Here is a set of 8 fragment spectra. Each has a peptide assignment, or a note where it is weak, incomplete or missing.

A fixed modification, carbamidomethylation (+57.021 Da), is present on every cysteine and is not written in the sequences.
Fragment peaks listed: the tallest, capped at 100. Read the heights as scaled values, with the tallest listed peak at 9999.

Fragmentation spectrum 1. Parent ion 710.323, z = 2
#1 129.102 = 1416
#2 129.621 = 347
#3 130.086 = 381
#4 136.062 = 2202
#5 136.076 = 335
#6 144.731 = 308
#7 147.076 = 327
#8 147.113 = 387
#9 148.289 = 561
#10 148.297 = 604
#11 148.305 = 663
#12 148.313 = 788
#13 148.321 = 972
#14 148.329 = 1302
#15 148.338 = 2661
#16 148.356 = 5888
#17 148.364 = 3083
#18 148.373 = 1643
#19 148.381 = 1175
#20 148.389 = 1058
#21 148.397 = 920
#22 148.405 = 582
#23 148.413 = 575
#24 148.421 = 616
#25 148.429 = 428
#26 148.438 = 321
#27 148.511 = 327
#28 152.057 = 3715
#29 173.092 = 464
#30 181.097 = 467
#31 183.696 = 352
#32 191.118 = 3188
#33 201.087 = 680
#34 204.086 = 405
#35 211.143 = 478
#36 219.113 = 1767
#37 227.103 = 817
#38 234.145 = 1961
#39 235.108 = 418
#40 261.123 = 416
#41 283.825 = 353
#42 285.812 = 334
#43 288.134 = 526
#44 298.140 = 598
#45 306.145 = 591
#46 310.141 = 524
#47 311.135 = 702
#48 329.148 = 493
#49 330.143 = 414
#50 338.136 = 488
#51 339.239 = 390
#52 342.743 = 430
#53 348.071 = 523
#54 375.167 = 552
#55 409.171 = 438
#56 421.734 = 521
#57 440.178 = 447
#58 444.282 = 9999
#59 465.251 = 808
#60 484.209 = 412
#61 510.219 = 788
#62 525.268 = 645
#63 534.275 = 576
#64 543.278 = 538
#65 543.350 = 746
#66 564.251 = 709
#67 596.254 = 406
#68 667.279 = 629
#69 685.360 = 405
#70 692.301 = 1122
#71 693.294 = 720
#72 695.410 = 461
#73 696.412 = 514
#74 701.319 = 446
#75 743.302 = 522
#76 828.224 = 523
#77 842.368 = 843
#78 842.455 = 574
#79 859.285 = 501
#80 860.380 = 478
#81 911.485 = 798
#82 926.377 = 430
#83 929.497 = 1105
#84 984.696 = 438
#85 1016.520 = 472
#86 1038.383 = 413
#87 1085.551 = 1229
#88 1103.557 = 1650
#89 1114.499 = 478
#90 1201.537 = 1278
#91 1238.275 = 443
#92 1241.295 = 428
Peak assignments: y_1 at 147.113; y_2 at 234.145; y_4 at 444.282; y_5 at 543.350; y_10 at 1114.499; y_11 at 1201.537; b_2 at 219.113; b_3 at 306.145; y_1-H2O at 129.102; y_1-NH3 at 130.086; y_8-H3PO4 at 842.455; y_8-H3PO4 2+ at 421.734; y_9-H3PO4 at 929.497; y_9-H3PO4 2+ at 465.251; y_10-H3PO4 at 1016.520; y_11-H3PO4 at 1103.557; b_3-H2O at 288.134; b_4-H2O at 375.167; b_8-H2O at 859.285; a_2 at 191.118; precursor-H2O 2+ at 701.319; int FSSS at 409.171
Assignment: AFSSSS[Phospho]ETVPLSK
ID confidence: 90%
Intensity explained: 35%
Backbone bonds with an ion: 6 of 12
Order not shown by the fragments: A1-F2, S4-T8, P10-L11

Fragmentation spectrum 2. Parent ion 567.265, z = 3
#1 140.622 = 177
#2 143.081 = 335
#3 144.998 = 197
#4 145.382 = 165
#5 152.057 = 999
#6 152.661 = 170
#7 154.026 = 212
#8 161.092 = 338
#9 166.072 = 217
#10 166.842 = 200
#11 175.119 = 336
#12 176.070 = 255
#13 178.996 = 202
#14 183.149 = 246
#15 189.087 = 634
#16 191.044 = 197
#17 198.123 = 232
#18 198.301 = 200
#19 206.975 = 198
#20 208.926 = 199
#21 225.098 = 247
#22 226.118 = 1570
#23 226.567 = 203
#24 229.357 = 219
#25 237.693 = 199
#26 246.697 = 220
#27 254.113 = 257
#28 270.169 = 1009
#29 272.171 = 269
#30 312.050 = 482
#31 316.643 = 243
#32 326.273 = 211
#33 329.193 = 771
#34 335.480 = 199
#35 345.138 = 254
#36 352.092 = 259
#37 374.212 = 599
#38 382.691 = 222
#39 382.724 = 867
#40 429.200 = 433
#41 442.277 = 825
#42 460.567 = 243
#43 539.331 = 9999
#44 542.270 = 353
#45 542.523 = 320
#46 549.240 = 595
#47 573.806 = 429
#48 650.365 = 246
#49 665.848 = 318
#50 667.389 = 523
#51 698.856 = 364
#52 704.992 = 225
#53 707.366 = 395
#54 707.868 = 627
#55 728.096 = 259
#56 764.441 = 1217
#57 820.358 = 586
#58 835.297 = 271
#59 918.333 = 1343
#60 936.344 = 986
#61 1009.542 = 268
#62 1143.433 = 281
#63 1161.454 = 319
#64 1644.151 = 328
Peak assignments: y_1 at 175.119; y_2 at 272.171; y_3 at 329.193; y_4 at 442.277; y_5 at 539.331; y_5 2+ at 270.169; y_6 at 667.389; y_7 at 764.441; y_7 2+ at 382.724; y_10 at 1009.542; y_11 2+ at 573.806; y_13 2+ at 665.848; b_2 at 189.087; b_8 at 835.297; b_9 at 936.344; b_11 at 1161.454; y_6-NH3 at 650.365; y_7-NH3 2+ at 374.212; y_14-H3PO4 2+ at 707.366; b_3-H2O at 352.092; b_9-H2O at 918.333; a_2 at 161.092; int PQ-CO at 198.123; int SH at 225.098; int PQ at 226.118; y_14-H3PO4 2+ isotope at 707.868
Assignment: STT[Phospho]PSHSGTPQPLGPR
ID confidence: 98%
Intensity explained: 70%
Backbone bonds with an ion: 12 of 15
Order not shown by the fragments: S1-T2, P4-S5, S7-G8

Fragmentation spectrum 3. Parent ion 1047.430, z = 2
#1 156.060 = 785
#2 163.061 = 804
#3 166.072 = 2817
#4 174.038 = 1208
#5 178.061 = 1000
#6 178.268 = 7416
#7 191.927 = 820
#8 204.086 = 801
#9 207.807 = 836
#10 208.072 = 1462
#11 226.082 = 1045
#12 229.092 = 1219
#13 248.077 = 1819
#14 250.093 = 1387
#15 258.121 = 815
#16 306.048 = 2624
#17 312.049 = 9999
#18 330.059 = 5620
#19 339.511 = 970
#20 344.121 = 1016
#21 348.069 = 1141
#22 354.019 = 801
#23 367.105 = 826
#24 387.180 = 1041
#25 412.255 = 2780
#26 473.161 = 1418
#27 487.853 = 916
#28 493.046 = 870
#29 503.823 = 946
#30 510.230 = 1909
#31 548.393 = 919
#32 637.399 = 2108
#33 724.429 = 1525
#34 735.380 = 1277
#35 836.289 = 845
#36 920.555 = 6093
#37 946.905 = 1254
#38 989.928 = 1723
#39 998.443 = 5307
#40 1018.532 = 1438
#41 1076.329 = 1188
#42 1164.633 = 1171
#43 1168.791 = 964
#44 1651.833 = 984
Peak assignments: nothing assigned
Assignment: no reliable match

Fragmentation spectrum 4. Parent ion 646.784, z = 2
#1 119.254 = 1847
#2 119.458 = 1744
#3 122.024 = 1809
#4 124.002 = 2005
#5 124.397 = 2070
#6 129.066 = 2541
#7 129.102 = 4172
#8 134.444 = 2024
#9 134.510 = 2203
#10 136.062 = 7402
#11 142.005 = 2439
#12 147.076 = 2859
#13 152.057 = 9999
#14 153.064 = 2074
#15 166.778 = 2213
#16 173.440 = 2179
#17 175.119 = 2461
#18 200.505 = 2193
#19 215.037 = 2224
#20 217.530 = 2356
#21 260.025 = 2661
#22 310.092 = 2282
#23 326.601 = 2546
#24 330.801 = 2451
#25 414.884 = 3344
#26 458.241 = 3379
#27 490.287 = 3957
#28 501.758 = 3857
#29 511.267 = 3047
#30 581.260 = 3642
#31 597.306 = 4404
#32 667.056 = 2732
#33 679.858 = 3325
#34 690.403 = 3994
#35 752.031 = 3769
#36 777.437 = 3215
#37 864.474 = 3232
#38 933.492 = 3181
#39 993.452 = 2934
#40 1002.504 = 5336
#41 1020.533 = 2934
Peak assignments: y_4 at 490.287; y_6 at 690.403; y_7 at 777.437; y_8 at 864.474; y_1-H2O at 129.102; y_9-H3PO4 at 933.492; y_10-H3PO4 at 1020.533; a_2 at 147.076
Assignment: SSSS[Phospho]SSSITLEK
ID confidence: 60%
Also possible: SSS[Phospho]SSSSITLEK 15%; S[Phospho]SSSSSSITLEK 10%; SS[Phospho]SSSSSITLEK 10%
Too few site-determining ions to place the modification firmly.

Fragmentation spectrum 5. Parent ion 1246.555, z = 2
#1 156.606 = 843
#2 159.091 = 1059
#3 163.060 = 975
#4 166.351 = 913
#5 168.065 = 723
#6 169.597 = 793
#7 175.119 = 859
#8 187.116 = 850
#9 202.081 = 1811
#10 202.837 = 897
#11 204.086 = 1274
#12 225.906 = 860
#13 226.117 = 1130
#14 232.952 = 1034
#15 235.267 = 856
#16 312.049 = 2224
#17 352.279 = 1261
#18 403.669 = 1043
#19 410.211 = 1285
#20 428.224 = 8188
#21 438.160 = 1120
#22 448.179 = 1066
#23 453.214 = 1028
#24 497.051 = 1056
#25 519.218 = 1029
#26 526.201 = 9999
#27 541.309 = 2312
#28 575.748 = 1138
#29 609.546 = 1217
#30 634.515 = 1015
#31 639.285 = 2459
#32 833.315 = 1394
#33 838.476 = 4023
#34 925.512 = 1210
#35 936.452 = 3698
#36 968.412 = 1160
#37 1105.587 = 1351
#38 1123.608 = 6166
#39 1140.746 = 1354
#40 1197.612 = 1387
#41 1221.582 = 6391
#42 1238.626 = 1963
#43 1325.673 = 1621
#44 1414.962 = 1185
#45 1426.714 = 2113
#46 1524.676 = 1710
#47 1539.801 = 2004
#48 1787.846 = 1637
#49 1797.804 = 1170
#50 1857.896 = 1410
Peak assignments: y_1 at 175.119; y_4 at 526.201; y_5 at 639.285; y_8 at 936.452; y_11 at 1221.582; y_16 at 1797.804; b_2 at 202.081; b_9 at 968.412; y_4-H3PO4 at 428.224; y_5-H3PO4 at 541.309; y_8-H3PO4 at 838.476; y_9-H3PO4 at 925.512; y_11-H3PO4 at 1123.608; y_12-H3PO4 at 1238.626; y_13-H3PO4 at 1325.673; y_14-H3PO4 at 1426.714; y_15-H3PO4 at 1539.801; y_18-H3PO4 at 1857.896; b_4-H2O at 448.179; b_5-H2O at 519.218
Assignment: SNYTAASCLTSDPTSPSLLPSS[Phospho]R
ID confidence: 55%
Also possible: SNYTAASCLTSDPTSPSLLPS[Phospho]SR 45%
Too few site-determining ions to place the modification firmly.

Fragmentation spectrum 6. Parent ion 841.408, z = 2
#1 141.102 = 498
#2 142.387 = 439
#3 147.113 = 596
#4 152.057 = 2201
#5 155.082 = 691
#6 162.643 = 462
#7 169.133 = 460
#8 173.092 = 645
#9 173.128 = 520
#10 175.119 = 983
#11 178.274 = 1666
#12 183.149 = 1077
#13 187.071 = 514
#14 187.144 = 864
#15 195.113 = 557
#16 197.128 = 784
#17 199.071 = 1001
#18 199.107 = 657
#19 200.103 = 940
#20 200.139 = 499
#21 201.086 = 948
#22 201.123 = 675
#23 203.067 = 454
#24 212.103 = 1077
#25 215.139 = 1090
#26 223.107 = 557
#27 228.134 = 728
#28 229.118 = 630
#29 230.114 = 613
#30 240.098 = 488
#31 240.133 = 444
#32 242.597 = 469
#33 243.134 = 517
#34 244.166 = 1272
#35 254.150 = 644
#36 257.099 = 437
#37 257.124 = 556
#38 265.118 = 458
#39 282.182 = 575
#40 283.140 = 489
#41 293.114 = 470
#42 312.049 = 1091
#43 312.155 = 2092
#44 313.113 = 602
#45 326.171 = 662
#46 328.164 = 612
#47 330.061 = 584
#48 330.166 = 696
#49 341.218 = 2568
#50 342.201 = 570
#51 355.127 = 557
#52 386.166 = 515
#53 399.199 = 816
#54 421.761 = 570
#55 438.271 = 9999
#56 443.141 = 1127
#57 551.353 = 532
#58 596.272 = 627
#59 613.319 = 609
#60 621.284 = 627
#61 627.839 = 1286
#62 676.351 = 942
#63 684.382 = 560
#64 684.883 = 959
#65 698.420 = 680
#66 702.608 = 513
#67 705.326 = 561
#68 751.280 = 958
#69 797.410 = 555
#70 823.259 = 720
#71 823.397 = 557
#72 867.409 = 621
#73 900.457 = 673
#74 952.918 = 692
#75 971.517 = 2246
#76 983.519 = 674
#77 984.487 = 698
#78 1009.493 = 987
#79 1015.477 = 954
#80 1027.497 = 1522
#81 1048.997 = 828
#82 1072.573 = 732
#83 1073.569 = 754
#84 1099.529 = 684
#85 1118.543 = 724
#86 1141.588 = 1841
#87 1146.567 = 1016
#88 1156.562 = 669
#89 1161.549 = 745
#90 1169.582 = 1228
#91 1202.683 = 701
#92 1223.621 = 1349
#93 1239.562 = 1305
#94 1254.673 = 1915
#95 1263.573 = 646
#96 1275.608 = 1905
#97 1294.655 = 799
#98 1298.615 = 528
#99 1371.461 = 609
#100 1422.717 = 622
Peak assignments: y_1 at 147.113; y_2 at 244.166; y_3 at 341.218; y_4 at 438.271; y_5 at 551.353; y_6 at 698.420; y_9 at 971.517; y_10 at 1072.573; y_11 at 1239.562; b_3 at 330.166; y_11-H3PO4 at 1141.588; y_12-H3PO4 at 1254.673; y_12-H3PO4 2+ at 627.839; y_13-H3PO4 2+ at 684.382; b_2-H2O at 199.071; b_3-H2O at 312.155; b_6-H3PO4 at 613.319; b_11-H3PO4 at 1146.567; y_10 isotope at 1073.569
Assignment: ESIIS[Phospho]TGSEFLPPPK
ID confidence: 95%
Intensity explained: 34%
Backbone bonds with an ion: 10 of 14
Order not shown by the fragments: E1-I3, G7-E9

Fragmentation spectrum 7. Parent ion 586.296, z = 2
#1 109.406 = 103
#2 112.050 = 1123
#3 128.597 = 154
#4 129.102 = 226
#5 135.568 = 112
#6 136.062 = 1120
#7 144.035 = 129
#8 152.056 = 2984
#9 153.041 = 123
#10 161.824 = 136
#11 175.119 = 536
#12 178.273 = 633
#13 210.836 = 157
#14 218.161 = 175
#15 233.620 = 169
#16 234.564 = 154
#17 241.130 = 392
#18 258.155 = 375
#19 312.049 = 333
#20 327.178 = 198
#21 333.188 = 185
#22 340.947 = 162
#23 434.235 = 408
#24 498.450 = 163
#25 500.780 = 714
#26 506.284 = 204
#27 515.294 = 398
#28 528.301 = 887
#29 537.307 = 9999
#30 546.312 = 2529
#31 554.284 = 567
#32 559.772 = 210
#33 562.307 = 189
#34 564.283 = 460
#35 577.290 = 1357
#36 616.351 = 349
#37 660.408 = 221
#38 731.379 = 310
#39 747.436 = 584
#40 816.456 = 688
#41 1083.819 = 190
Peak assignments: y_1 at 175.119; y_3 at 333.188; y_4 at 434.235; y_6 at 660.408; y_7 at 747.436; b_2 at 258.155; y_8-H3PO4 at 816.456; b_2-NH3 at 241.130; b_3-H3PO4 at 327.178; precursor-H3PO4 2+ at 537.307; precursor-H2O 2+ at 577.290
Assignment: TRS[Phospho]SILTASR
ID confidence: 95%
Intensity explained: 50%
Backbone bonds with an ion: 6 of 9
Order not shown by the fragments: T1-R2, A8-S9

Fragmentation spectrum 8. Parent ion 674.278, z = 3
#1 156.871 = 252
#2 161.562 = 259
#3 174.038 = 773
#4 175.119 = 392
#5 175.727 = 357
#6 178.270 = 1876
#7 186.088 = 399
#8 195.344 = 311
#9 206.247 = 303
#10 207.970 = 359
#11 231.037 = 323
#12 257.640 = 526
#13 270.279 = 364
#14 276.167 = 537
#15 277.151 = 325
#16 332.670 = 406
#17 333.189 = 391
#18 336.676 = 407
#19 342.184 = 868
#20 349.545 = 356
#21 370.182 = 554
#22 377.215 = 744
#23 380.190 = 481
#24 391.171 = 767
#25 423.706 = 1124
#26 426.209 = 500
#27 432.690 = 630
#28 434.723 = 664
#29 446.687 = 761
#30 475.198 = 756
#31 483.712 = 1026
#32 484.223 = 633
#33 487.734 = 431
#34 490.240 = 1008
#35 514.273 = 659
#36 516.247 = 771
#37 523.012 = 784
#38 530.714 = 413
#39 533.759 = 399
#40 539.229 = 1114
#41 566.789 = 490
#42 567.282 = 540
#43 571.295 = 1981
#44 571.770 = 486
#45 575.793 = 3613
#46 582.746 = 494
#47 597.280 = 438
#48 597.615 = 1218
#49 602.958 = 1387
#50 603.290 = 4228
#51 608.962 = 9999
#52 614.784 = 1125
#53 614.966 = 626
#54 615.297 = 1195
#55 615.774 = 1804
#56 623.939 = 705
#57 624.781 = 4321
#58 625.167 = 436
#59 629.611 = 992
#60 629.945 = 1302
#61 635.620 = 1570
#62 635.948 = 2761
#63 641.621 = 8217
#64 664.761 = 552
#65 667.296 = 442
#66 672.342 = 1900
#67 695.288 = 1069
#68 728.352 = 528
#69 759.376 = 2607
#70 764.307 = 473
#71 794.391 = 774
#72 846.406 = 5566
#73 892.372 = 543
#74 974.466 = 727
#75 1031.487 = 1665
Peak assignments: y_1 at 175.119; y_2 at 276.167; y_3 at 377.215; y_4 at 514.273; y_4 2+ at 257.640; y_5 at 571.295; y_6 at 672.342; y_6 2+ at 336.676; y_7 at 759.376; y_7 2+ at 380.190; y_8 at 846.406; y_8 2+ at 423.706; y_9 at 974.466; y_9 2+ at 487.734; y_10 at 1031.487; y_10 2+ at 516.247; b_6 at 695.288; y_12-H3PO4 2+ at 614.784; y_14-H3PO4 2+ at 728.352; b_4-H3PO4 at 370.182; b_5-H3PO4 at 484.223; b_7-H3PO4 at 764.307; b_8-H3PO4 at 892.372; b_8-H3PO4 2+ at 446.687; b_9-H3PO4 2+ at 475.198; b_10-H3PO4 2+ at 539.229; b_11-H3PO4 2+ at 582.746; a_6 at 667.296; precursor-H3PO4 3+ at 641.621; int QG at 186.088; y_12-H3PO4 2+ isotope at 615.297
Assignment: RSGS[Phospho]NIS[Phospho]QGQSSTGHTTR
ID confidence: 65%
Also possible: RS[Phospho]GSNIS[Phospho]QGQSSTGHTTR 35%
Too few site-determining ions to place the modification firmly.

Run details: The study's record names Saccharomyces cerevisiae and Homo sapiens. Note that the instrument was Orbitrap Fusion Lumos.